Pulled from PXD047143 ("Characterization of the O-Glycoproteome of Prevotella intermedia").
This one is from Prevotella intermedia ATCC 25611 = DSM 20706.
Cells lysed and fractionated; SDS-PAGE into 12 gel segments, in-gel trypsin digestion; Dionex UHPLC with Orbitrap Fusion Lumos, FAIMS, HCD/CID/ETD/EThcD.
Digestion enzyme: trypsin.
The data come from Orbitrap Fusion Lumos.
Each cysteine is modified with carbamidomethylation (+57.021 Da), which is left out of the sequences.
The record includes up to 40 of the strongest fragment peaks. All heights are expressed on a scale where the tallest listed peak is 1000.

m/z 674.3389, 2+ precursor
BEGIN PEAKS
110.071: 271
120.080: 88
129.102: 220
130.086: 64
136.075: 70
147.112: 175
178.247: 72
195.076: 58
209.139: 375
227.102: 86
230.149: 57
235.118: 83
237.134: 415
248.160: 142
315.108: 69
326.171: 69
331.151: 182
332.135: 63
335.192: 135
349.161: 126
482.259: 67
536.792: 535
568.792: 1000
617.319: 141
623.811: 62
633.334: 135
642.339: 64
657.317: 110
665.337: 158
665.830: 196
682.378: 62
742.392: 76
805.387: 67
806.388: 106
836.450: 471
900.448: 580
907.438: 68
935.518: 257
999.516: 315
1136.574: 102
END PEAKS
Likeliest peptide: NPHVAM(ox)LSFSTK
Estimated probability: 99%
PTMs: oxidation on M6 | Elemental formula: C59H94N16O18S | Calculated mass: 1346.6653 Da | Intensity explained: 87% | Bonds covered: 9 of 11 | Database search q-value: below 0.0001 | Stretches of unproven order: A5-M6, L7-S8
Ions assigned: 147.11 y1+ | 248.16 y2+ | 335.19 y3+ | 482.26 y4+ | 682.38 y6+ | 900.45 y8+ | 999.52 y9+ | 1136.57 y10+ | 568.79 y10++ | 617.32 y11++ | 349.16 b3+ | 129.10 y1-H2O+ | 130.09 y1-NH3+ | 230.15 y2-H2O+ | 836.45 y8-CH4SO+ | 935.52 y9-CH4SO+ | 536.79 y10-CH4SO++ | 195.08 b2-NH3+ | 331.15 b3-H2O+ | 332.14 b3-NH3+ | 642.34 prec-CH4SO++ | 665.34 prec-H2O++ | 665.83 prec-NH3++ | 209.14 internal-HV-CO | 235.12 internal-PH | 237.13 internal-HV | 110.07 immonium H | 120.08 immonium F